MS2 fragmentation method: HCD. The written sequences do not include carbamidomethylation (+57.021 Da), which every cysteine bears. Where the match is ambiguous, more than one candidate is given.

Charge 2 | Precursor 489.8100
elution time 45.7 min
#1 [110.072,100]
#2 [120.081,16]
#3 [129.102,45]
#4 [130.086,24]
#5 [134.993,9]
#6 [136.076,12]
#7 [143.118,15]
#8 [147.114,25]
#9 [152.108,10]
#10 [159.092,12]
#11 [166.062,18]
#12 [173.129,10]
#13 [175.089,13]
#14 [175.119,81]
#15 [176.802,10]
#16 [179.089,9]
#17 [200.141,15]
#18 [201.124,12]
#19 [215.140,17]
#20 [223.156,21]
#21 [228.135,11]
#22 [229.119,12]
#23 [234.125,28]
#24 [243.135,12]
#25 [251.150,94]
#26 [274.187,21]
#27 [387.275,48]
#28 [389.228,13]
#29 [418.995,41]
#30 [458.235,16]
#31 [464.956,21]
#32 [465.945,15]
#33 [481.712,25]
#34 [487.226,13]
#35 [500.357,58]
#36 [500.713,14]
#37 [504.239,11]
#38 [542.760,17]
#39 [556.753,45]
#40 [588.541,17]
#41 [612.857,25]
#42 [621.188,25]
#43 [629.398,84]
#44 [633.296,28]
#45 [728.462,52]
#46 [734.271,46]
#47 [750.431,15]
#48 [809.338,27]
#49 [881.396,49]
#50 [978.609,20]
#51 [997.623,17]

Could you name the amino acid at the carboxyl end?
Arginine, R.

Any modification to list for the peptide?
No modification to report.

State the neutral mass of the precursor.
With 1.00728 as the proton mass, (m/z − 1.00728) × 2 = 977.605 Da.

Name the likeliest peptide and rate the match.
HIVELLVR
Confidence in the match: confident

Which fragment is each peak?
{"110.072": "imm H", "175.119": "y(1)", "201.124": "VE-CO internal", "215.140": "EL-CO internal", "223.156": "a(2)", "229.119": "VE internal", "243.135": "EL internal", "251.150": "b(2)", "274.187": "y(2)", "387.275": "y(3)", "500.357": "y(4)", "629.398": "y(5)", "728.462": "y(6)", "978.609": "precursor"}

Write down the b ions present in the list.
b2.

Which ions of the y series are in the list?
y1, y2, y3, y4, y5 and y6.

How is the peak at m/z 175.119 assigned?
Peak m/z 175.119 -> y(1): the last residue (R), charge 1+.